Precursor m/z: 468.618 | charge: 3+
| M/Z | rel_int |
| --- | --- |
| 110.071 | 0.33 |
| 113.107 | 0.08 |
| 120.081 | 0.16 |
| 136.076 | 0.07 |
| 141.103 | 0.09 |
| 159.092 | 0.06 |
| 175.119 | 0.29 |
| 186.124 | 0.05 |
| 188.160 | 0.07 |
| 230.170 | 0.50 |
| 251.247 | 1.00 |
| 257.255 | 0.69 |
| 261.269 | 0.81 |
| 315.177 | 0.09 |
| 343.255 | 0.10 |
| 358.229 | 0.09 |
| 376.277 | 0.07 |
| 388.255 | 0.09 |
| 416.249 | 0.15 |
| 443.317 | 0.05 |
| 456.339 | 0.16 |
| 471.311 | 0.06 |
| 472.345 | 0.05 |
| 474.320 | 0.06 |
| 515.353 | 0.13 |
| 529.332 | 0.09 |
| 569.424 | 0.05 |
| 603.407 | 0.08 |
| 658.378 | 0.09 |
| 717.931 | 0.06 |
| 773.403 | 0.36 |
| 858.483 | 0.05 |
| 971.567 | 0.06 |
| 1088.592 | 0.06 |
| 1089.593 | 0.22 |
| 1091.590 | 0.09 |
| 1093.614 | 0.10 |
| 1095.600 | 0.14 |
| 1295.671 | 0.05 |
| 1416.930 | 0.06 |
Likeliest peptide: (+229.16)-WLEDVK(+229.16)R - fairly high
Chemical formula: C59[13C]8H108N14[15N]2O16
Observed mass: 1402.832 Da
Residues whose order the peaks leave open: V5-K6
Peak annotations: W immonium (159.092); y1 (175.119); cleaved tag (230.170); a1 (388.255); b1 (416.249); y2-NH3 (515.353); b2 (529.332); b3 (658.378); b4 (773.403); y5-NH3 (858.483); y6-NH3 (971.567)

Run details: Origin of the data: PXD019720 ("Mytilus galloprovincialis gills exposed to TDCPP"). The sample analysed here came from Mytilus galloprovincialis. Conditions of this sample: run type: fraction series; material: gills; mixed conditions: control, solvent control (acetone) and TDCPP 10 µg/L at 7 and 28 days; extract: high pH reversed-phase peptide fraction; fraction: fraction 6. Proteolysis: trypsin. Instrument of acquisition: LTQ Orbitrap Elite.